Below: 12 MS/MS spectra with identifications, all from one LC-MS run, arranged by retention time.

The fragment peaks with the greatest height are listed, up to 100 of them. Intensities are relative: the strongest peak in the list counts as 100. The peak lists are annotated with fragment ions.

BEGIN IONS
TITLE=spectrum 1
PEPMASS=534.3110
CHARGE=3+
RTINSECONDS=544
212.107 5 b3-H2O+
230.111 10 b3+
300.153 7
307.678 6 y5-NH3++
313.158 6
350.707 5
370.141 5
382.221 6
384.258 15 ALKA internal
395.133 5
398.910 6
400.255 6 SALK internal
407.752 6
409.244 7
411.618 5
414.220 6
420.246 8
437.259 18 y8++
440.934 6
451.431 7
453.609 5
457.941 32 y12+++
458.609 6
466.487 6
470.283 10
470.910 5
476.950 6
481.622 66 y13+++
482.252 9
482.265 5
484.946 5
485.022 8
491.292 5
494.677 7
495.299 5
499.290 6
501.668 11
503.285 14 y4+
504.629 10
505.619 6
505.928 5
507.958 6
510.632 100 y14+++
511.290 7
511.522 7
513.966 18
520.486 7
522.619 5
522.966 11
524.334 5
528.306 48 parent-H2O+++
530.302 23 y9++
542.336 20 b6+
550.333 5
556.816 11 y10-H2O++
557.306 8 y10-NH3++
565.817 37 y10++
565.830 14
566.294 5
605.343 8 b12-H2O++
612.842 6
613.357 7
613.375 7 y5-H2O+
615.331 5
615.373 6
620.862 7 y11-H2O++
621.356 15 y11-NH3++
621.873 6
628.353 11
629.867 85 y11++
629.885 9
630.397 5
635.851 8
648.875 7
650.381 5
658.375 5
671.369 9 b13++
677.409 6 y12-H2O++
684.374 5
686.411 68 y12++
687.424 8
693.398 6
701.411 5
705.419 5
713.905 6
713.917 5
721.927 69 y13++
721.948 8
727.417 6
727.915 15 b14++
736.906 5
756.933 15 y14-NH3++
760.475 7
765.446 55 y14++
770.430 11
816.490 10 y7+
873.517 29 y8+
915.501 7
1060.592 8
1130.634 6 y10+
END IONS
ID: ASALKAWGGKKENLK, probability 0.99
Precursor mass error: +0.9 ppm
Order not fixed by the main ion series: G9-K11, E12-N13

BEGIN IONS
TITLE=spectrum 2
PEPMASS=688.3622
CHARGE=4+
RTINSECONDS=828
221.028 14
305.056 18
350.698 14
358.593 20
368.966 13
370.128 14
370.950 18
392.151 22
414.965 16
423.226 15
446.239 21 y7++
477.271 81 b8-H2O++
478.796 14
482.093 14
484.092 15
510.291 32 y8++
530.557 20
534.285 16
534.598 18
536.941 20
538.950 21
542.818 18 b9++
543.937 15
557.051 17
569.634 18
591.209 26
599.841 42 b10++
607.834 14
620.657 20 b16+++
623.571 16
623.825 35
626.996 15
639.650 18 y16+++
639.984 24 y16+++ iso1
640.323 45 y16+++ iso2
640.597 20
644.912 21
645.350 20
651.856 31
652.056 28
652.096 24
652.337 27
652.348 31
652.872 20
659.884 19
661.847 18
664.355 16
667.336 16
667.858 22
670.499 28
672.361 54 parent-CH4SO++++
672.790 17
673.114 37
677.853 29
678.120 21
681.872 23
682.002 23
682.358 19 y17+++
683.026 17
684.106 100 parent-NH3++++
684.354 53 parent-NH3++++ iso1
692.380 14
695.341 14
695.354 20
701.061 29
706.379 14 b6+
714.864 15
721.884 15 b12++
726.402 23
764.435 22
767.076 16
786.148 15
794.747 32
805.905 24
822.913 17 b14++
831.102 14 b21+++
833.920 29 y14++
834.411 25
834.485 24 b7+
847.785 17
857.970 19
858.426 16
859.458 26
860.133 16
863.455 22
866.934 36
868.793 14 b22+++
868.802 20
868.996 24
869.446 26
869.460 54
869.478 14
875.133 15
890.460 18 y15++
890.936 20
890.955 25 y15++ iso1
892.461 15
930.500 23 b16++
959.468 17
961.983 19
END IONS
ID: ALRYTTKHLNDETTSKQIRSM[+15.9949]LQ, probability 0.99
Precursor mass error: +0.6 ppm
Order not fixed by the main ion series: A1-T6, D11-E12, Q17-M21

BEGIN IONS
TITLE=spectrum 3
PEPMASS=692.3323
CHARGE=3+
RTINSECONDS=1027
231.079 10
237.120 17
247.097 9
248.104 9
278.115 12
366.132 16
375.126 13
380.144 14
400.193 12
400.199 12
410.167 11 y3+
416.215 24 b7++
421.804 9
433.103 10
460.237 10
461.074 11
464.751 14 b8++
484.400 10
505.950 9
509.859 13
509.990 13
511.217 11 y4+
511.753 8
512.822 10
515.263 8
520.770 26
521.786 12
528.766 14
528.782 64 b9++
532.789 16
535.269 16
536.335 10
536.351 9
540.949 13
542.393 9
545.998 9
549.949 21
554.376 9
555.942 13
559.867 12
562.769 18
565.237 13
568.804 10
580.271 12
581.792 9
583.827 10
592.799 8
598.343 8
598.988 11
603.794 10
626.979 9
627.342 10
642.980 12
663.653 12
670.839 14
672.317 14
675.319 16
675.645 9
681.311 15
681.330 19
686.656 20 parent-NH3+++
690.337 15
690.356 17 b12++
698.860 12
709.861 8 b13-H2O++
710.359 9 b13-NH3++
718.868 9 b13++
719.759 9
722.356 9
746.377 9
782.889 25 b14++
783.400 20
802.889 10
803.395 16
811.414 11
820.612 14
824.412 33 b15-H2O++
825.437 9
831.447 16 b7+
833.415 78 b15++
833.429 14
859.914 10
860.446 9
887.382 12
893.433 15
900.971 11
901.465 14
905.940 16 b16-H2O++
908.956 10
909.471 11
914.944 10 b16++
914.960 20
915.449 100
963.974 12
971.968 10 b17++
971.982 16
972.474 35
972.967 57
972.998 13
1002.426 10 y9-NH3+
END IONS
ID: SKENMKLPQPPEGQTYNN, probability 0.99
Precursor mass error: -1.9 ppm
Order not fixed by the main ion series: S1-L7, P10-E12

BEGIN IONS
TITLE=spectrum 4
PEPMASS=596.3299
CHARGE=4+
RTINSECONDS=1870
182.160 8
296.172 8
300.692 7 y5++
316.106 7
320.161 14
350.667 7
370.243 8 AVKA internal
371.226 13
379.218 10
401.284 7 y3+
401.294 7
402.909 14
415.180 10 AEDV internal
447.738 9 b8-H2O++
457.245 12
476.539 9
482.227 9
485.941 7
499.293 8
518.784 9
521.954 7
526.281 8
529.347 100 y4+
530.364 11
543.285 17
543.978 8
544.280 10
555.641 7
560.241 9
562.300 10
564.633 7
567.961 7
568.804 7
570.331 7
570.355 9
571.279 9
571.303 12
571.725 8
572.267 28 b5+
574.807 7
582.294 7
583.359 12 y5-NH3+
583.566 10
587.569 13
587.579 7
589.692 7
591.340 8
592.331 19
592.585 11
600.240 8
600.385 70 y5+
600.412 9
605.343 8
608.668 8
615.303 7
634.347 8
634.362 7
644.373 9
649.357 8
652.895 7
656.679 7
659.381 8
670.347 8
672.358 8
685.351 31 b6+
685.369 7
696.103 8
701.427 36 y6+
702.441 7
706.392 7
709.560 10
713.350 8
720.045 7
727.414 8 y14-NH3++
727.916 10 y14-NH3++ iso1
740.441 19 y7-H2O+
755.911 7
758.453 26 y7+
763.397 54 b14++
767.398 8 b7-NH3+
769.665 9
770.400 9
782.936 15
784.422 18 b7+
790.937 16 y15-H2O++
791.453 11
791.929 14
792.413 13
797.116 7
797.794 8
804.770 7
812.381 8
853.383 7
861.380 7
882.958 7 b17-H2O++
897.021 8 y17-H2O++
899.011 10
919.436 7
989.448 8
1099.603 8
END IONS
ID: GKEQELVQAVKAEDVGTAQRLL, probability 0.90
Precursor mass error: -0.4 ppm
Order not fixed by the main ion series: G1-E5, Q8-D14, R20-L22

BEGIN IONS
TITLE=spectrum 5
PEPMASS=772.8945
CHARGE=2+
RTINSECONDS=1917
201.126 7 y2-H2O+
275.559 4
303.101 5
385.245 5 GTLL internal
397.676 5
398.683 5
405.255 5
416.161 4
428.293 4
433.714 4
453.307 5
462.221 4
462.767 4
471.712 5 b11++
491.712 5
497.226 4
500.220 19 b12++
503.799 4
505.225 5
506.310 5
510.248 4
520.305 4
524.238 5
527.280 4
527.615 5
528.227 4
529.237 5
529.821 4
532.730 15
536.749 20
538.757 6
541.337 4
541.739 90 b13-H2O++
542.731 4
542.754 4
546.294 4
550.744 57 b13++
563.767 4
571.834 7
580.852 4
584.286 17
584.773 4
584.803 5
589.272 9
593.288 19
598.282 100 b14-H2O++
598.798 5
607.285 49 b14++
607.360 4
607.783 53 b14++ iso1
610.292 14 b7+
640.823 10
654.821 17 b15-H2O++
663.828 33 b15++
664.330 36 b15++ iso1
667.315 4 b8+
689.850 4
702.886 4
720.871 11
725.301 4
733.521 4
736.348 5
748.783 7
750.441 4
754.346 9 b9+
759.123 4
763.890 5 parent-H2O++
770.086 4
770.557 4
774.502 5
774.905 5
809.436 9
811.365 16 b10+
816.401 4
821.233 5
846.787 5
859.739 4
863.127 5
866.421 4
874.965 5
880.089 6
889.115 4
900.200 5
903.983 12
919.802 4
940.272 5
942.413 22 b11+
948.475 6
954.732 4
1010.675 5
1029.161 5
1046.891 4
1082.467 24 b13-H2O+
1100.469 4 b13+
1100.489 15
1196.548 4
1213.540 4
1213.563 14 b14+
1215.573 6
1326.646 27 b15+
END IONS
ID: HSLGGGTGSGMGTLLIS, probability 0.99
Precursor mass error: +5.2 ppm
Order not fixed by the main ion series: H1-T7, I16-S17

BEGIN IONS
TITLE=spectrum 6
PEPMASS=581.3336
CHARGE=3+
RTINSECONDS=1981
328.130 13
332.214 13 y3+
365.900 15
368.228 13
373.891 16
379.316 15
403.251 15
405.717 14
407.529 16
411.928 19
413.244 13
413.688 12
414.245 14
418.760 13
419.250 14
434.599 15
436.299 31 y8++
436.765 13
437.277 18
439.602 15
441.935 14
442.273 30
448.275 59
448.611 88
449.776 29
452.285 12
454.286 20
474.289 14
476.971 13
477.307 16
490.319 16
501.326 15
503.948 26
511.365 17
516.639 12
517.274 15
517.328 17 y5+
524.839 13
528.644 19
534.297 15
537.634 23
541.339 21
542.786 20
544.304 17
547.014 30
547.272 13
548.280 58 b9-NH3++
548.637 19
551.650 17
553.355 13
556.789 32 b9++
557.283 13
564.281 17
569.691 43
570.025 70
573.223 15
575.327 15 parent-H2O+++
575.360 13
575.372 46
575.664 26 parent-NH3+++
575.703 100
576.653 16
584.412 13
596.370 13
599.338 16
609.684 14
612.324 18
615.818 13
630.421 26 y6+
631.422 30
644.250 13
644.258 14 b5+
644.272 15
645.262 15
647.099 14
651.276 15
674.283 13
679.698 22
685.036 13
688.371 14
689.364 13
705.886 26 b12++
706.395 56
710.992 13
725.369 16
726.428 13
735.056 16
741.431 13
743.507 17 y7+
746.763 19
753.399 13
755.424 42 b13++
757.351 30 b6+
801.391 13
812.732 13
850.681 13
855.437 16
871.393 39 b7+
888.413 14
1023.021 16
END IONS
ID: RNDEELNKLLGKVTI, probability 0.99
Precursor mass error: +3.2 ppm
Order not fixed by the main ion series: R1-E5, G11-K12, T14-I15

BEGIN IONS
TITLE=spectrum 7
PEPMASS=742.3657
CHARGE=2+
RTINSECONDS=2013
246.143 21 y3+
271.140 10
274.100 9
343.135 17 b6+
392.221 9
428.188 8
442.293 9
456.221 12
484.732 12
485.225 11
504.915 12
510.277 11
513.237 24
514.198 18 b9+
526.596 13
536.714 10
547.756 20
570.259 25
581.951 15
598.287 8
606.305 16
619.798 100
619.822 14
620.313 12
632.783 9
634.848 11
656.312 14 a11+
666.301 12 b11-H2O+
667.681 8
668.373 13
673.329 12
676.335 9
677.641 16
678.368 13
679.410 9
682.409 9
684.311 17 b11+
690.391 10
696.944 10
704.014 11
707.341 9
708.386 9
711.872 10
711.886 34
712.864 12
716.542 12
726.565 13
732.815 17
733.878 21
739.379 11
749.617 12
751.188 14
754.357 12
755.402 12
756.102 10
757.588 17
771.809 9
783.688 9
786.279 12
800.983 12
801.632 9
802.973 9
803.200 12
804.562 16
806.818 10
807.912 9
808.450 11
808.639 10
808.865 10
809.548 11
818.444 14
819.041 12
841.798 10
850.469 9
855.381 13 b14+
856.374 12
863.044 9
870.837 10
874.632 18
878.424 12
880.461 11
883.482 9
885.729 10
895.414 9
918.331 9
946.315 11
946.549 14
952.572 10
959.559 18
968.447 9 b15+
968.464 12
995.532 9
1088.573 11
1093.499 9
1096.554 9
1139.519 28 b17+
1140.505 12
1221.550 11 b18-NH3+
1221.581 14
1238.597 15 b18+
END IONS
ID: GGGGGGGGGGLGGGLGNVLGG, probability 0.90
Precursor mass error: -0.5 ppm
Order not fixed by the main ion series: G10-L11, G16-N17, L19-G21

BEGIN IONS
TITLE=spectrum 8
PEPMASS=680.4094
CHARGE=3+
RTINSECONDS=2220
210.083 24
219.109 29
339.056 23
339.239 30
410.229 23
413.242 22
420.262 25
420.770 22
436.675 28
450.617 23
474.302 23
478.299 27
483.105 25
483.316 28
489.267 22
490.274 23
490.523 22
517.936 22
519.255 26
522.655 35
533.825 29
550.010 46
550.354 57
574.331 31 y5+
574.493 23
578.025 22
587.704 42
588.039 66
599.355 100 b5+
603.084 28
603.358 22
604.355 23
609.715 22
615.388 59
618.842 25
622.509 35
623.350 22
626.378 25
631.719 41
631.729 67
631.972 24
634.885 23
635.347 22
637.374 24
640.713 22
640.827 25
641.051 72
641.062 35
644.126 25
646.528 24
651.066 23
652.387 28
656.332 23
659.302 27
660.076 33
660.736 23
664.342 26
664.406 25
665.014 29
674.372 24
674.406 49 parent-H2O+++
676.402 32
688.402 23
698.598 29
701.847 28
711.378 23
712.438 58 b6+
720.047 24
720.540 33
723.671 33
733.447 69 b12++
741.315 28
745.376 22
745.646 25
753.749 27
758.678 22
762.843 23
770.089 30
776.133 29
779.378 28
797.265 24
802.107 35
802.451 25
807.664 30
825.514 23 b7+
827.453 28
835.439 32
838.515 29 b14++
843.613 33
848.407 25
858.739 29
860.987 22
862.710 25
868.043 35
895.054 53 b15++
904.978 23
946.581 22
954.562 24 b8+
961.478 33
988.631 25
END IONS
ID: RILTDILEVRQKPILMT, probability 0.90
Precursor mass error: +4.5 ppm
Order not fixed by the main ion series: R1-D5, V9-K12, P13-I14, M16-T17

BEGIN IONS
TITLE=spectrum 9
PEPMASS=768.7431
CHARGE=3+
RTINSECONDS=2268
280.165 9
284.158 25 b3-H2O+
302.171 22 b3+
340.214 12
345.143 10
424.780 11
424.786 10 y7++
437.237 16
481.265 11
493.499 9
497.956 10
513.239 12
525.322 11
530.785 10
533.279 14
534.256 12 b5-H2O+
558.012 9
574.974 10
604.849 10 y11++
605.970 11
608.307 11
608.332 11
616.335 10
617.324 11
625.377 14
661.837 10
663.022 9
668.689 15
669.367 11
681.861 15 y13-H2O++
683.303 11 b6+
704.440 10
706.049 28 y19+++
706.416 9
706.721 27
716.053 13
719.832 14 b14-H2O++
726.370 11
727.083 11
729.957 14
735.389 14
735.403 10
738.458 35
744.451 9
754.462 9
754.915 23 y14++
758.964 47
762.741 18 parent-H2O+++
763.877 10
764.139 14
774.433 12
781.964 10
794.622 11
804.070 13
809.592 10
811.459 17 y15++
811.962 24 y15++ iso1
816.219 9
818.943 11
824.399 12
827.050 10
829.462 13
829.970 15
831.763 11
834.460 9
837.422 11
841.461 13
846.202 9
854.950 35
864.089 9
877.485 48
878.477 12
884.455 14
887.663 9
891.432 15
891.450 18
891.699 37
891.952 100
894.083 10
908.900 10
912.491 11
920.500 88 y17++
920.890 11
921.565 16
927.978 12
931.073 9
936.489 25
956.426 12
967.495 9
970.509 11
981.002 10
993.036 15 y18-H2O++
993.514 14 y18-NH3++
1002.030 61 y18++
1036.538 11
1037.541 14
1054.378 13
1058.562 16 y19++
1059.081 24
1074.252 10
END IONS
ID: TSLYSMIKGDTSGDYKKALLL, probability 0.90
Precursor mass error: -0.4 ppm
Order not fixed by the main ion series: T1-S2, S5-M6, K8-D10, T11-D14, Y15-L21

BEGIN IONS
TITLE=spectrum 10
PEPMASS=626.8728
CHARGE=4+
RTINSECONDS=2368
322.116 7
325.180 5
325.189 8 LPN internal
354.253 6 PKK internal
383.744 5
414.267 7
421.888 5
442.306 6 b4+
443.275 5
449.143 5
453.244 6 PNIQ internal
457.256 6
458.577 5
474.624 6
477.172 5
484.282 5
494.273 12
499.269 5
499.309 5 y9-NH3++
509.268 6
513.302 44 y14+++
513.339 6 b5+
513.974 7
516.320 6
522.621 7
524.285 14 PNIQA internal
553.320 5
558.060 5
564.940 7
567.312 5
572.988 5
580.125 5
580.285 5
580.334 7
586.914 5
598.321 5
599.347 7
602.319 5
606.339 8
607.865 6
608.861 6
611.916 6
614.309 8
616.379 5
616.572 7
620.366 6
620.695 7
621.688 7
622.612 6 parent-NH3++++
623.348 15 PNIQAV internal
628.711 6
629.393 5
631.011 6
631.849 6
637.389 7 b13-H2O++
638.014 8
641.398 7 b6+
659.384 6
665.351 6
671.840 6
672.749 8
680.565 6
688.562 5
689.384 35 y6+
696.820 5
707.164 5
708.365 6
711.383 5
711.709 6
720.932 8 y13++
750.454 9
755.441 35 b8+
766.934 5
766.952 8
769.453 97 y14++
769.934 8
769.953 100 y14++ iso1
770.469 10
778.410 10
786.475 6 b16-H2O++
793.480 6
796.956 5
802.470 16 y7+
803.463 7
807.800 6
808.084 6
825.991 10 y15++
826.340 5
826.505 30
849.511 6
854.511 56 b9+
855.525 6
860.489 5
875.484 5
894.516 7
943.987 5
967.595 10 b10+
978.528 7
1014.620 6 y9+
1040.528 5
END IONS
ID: KVTIAQGGVLPNIQAVLLPKKTES, probability 0.90
Precursor mass error: -4.7 ppm
Order not fixed by the main ion series: K1-I4, N12-A15, V16-L17, P19-S24

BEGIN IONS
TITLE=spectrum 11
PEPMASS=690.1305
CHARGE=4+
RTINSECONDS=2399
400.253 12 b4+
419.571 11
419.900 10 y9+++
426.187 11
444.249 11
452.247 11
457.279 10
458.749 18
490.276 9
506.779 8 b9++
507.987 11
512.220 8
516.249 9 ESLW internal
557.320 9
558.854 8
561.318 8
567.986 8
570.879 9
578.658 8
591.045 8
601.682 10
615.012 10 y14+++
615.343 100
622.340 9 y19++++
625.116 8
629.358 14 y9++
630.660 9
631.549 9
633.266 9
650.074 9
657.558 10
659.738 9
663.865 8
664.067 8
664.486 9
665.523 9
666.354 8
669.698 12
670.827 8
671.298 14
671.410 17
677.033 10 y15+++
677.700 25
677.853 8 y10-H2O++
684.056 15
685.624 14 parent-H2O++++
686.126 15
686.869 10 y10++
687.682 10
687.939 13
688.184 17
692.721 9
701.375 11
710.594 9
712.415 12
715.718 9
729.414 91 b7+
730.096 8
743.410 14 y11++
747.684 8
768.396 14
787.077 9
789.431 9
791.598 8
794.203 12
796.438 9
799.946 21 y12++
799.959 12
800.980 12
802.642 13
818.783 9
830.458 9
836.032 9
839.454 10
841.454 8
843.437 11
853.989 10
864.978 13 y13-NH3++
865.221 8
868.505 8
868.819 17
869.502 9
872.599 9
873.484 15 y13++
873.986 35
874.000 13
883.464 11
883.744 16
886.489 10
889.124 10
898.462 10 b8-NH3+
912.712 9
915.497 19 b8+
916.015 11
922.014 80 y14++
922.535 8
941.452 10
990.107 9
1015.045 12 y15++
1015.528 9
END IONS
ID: TGIKESLWPFLIDKRWRQTVFH, probability 0.90
Precursor mass error: +0.5 ppm
Order not fixed by the main ion series: T1-I3, E5-L7, K14-H22

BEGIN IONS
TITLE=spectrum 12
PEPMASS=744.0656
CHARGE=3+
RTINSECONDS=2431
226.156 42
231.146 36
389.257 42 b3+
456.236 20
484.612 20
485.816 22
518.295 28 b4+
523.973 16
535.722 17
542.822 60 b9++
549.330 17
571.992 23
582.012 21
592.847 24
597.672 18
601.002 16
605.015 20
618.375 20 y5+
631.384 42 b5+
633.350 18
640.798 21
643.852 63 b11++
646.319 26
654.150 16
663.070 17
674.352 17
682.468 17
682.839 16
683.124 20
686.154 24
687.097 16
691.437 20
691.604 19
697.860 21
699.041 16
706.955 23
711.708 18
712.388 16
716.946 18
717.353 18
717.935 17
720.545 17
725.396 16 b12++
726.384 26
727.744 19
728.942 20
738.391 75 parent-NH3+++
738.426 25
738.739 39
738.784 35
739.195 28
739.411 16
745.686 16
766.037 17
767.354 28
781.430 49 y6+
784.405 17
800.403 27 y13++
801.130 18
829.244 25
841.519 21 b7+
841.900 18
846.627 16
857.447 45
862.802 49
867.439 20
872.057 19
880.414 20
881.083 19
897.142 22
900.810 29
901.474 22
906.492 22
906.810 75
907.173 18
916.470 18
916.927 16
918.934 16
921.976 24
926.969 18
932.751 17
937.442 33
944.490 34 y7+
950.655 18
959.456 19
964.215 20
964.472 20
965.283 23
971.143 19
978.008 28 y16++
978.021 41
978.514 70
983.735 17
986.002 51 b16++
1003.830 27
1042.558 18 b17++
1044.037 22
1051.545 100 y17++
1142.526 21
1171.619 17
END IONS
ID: KFLELLPKDSDYYNMLLK, probability 0.99
Precursor mass error: -0.2 ppm
Order not fixed by the main ion series: L6-P7, K8-D9, S10-D11, N14-L16

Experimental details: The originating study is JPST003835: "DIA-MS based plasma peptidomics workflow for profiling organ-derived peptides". Sample species: Mus musculus. Endogenous peptide extraction from mouse plasma (6 µL equivalent) and organs (400 µg equivalent); timsTOF HT LC-MS with DDA and DIA acquisition; some liver DDA runs compare precursor charge ranges 1-5 and 2-5. Sample conditions: material: cerebellum; extract: endogenous peptide extract. Sample preparation did not include digestion with a protease. Acquisition instrument: timsTOF HT.